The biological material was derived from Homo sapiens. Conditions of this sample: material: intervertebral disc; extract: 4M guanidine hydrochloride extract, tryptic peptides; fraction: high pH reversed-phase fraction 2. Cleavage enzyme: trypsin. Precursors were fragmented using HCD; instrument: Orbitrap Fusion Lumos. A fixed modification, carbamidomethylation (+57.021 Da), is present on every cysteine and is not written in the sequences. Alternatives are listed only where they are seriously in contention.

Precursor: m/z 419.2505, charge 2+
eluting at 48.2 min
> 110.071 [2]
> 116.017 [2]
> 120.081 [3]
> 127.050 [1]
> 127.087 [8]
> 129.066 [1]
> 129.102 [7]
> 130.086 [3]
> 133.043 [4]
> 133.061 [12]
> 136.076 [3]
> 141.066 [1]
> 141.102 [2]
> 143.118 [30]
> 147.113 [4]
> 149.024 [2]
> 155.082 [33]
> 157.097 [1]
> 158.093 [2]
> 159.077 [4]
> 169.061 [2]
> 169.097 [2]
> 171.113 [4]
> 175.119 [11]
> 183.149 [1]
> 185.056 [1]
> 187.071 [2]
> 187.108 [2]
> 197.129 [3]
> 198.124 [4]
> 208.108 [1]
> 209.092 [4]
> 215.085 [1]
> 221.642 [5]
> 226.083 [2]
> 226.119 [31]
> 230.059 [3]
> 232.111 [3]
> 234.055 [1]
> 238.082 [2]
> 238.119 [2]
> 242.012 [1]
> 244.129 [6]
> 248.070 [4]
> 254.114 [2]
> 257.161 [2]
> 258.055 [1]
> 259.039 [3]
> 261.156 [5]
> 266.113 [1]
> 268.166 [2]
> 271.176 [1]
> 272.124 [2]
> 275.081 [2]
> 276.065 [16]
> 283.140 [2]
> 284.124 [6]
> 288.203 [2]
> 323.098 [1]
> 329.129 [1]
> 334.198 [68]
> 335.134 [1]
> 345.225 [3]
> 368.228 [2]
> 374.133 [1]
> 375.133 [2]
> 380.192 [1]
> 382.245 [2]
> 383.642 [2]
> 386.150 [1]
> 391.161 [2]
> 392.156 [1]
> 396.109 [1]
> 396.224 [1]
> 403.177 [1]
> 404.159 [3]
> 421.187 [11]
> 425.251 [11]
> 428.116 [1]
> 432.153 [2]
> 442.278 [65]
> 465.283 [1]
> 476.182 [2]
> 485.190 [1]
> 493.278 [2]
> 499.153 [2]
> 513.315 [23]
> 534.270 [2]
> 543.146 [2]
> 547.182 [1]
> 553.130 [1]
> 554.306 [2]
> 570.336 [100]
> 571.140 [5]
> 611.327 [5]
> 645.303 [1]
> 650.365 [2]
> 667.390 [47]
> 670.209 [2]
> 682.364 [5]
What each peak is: 175.12 (y1 +R), 288.20 (y2 +L), 345.23 (y3 +G), 442.28 (y4 +P), 221.64 (y4^2+), 513.32 (y5 +A), 257.16 (y5^2+), 570.34 (y6 +G), 667.39 (y7 +P), 334.20 (y7^2+), 171.11 (b2 +GL), 268.17 (b3 +P), 396.22 (b5 +GA), 493.28 (b6 +P), 158.09 (y1-NH3), 271.18 (y2-NH3), 425.25 (y4-NH3), 650.37 (y7-NH3), 143.12 (a2), 368.23 (a5), 465.28 (a6), 127.09 (int. PG-CO), 129.07 (int. GA), 141.10 (int. AP-CO), 155.08 (int. PG), 169.10 (int. AP), 226.12 (int. PGA), 283.14 (int. GAPG), 380.19 (int. PGAPG)
Possible identities:
1. GLPGAPGLR (99%)
PTMs: none
Chemical formula: C37H64N12O10
Mass error: -0.5 ppm
Backbone bonds with an ion: 7 of 8
Species: Homo sapiens
Residues whose order the peaks leave open: G1-L2